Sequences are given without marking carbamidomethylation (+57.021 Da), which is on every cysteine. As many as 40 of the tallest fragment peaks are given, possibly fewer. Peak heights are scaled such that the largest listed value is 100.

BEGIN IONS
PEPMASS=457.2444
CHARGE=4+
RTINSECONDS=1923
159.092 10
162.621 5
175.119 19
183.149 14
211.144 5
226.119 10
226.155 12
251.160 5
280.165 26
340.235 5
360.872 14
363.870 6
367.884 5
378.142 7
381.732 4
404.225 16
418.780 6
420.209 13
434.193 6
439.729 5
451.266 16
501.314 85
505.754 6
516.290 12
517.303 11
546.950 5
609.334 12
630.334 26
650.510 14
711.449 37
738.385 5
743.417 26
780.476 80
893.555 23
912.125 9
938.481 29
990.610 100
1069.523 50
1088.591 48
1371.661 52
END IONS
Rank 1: KPPQTGEPLS[Phospho]PLPTKR
Posterior probability: 99%
Modifications: phosphorylation on S10; Chemical formula: C78H133N22O26P; Precursor error: -0.8 ppm; Cleavages seen: 8 of 15; Order taken from the database: K1-P2, P3-Q4, T5-G6, P8-L9, P11-L12, P13-K15
Annotated peaks: y9-H3PO4+ at 990.610, y4+ at 501.314, y7-H3PO4+ at 780.476, y9+ at 1088.591, y6+ at 711.449, y8-H3PO4+ at 893.555, y1+ at 175.119, b4+ at 451.266, int(PL-CO) at 183.149, b6+ at 609.334, b2+ at 226.155, int(PQ) at 226.119, int(PLS[Phospho]) at 378.142, y4++ at 251.160, y7++ at 439.729, int(PL) at 211.144

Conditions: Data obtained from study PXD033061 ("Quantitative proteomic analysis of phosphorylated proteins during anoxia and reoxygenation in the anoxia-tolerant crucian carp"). Sample source (organism): Carassius carassius. Conditions of this sample: material: brain; extract: phosphopeptides (TiO2 enrichment). Enzyme: trypsin. The instrument was Q Exactive.